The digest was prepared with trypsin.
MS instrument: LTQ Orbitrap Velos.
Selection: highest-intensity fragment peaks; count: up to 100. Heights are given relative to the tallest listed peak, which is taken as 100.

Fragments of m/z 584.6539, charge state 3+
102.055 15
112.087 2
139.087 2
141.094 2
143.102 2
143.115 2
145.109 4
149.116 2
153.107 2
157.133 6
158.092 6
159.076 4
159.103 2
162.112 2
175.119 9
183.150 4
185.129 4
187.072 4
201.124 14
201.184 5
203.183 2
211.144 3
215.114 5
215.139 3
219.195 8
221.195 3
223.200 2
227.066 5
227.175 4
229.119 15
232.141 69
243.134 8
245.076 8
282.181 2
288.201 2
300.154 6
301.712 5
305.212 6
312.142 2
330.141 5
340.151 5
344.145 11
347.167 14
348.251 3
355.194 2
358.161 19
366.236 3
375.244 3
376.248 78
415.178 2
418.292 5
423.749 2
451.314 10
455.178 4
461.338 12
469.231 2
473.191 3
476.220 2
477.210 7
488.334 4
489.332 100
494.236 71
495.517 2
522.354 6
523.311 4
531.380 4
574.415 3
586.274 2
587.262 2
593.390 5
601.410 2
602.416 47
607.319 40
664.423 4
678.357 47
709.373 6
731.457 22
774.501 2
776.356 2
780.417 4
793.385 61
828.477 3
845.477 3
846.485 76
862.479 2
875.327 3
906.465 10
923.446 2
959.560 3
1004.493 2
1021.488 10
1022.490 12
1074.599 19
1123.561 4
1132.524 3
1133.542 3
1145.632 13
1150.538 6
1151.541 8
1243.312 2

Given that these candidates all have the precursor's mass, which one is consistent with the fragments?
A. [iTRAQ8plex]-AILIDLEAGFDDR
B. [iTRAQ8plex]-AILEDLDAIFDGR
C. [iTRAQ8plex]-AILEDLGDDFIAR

B; [iTRAQ8plex]-AILEDLDAIFDGR.

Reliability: 99%
Fragment annotation: 489.332 -> b2, 376.248 -> b1, 846.485 -> b5, 494.236 -> y4, 232.141 -> y2, 793.385 -> y7, 602.416 -> b3, 678.357 -> y6, 607.319 -> y5, 731.457 -> b4, 358.161 -> internal-LED, 1074.599 -> b7, 102.055 -> immonium E, 229.119 -> internal-DL, 347.167 -> y3, 201.124 -> internal-DL-CO, 1145.632 -> b8, 461.338 -> a2, 1022.490 -> y9 isotope, 344.145 -> internal-DLD, 1021.488 -> y9, 906.465 -> y8, 175.119 -> y1, 243.134 -> internal-LE, 245.076 -> internal-ED, 1151.541 -> y10 isotope, 477.210 -> y4-NH3, 305.212 -> whole tag, 158.092 -> y1-NH3, 1150.538 -> y10, 300.154 -> internal-LDA, 157.133 -> internal-AI-CO, 215.114 -> y2-NH3, 340.151 -> internal-LED-H2O, 330.141 -> y3-NH3, 227.066 -> internal-ED-H2O, 185.129 -> internal-AI, 227.175 -> internal-IL, 159.076 -> internal-DA-CO, 187.072 -> internal-DA, 959.560 -> b6, 348.251 -> a1, 574.415 -> a3, 215.139 -> internal-LE-CO, 828.477 -> b5-H2O, 1132.524 -> y10-H2O, 112.087 -> immonium R-NH3, 476.220 -> y4-H2O, 776.356 -> y7-NH3, 415.178 -> internal-DLDA